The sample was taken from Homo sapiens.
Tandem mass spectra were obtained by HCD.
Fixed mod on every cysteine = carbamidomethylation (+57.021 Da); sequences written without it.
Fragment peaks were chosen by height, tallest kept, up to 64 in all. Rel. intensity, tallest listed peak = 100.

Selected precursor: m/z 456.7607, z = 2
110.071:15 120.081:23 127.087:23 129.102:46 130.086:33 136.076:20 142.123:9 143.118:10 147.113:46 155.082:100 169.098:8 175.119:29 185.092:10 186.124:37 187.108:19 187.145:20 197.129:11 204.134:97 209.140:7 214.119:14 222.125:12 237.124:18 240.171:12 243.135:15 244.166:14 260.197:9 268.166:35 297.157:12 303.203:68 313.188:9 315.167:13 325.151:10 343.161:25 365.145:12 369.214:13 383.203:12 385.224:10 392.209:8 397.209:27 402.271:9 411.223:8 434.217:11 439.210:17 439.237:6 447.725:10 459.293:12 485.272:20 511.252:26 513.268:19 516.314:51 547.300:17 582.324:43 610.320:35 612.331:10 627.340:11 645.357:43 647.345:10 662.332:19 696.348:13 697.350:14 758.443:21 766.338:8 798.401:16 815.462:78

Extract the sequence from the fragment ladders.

Precursor record: m/z 456.7607 | charge 2+ | neutral mass 911.507 Da.

The y-ion series, read from the C-terminus, with a start of 19.018 (water plus a proton):
y1 147.113: +128.095 = K
y2 204.134: +57.021 = G
y3 303.203: +99.069 = V
y4 402.271: +99.068 = V
y5 459.293: +57.022 = G
y6 516.314: +57.021 = G
y7 645.357: +129.043 = E
y8 758.443: +113.086 = L/I
y9 815.462: +57.019 = G
End of the y ladder to MH+: 97.05 = P

b ions: N-terminus first, starting mass one proton (1.007):
b2 155.082: +154.075 = a mass that would fit G + P
b3 268.166: +113.084 = L/I
b4 397.209: +129.043 = E
b ion 511.252: +114.043 = tentatively N, or G + G
b ion 610.320: +99.068 = V
Final b -> MH+ less water: 284.18 = a mass that would fit K + R

The match is PGLEGGVVGK (calculated mass 911.508 Da). These steps cannot tell L from I.

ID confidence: 99%
Labelled peaks:
127.087  a2
129.102  y1-H2O
130.086  y1-NH3
147.113  y1
155.082  b2
186.124  y2-H2O
187.108  y2-NH3
204.134  y2
214.119  internal-GGV
240.171  a3
243.135  internal-LE
268.166  b3
303.203  y3
313.188  internal-GGVV
343.161  internal-EGGV
369.214  a4
397.209  b4
402.271  y4
459.293  y5
511.252  b6
516.314  y6
582.324  a7
610.320  b7
645.357  y7
758.443  y8
815.462  y9